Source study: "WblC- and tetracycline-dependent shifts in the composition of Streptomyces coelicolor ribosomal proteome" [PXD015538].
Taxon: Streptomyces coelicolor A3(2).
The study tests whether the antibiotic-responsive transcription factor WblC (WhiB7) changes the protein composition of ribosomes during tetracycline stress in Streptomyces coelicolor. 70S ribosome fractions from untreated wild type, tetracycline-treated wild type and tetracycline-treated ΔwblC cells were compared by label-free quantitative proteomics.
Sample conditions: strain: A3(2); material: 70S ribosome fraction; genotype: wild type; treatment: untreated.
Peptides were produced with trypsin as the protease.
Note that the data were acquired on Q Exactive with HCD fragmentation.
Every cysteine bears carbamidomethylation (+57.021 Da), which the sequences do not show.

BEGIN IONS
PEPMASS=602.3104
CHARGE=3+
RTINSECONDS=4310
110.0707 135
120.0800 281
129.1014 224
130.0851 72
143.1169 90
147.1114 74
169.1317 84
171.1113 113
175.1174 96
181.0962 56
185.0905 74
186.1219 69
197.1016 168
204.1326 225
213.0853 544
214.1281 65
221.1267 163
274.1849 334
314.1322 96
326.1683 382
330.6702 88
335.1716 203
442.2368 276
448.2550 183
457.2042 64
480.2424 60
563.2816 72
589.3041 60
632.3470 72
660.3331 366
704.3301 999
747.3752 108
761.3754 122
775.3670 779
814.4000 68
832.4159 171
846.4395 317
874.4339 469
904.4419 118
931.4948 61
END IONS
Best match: GRLDFDAVVATPDLMGK
Confidence: 0.99
PTMs: none
Molecular formula: C79H129N21O25S
Monoisotopic mass: 1803.9189 Da
Precursor error: -5.3 ppm
Explained intensity: 85%
Backbone bonds with an ion: 14 of 16
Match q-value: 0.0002
Species: Streptomyces coelicolor
Measured neutral mass: 1803.909 Da
Ions assigned: y1 at 147.1114, y2 at 204.1326, y3 at 335.1716, y4 at 448.2550, y5 at 563.2816, y6 at 660.3331, y6^2 at 330.6702, y7 at 761.3754, y8 at 832.4159, b2 at 214.1281, b4 at 442.2368, b5 at 589.3041, b6 at 704.3301, b7 at 775.3670, b8 at 874.4339, y1-H2O at 129.1014, y1-NH3 at 130.0851, y2-H2O at 186.1219, y8-H2O at 814.4000, b2-NH3 at 197.1016, a7 at 747.3752, a8 at 846.4395, int AV-CO at 143.1169, int AV at 171.1113, int PD-CO at 185.0905, int PD at 213.0853, int TPD at 314.1322, int PDL at 326.1683, int PDLM at 457.2042, imm F at 120.0800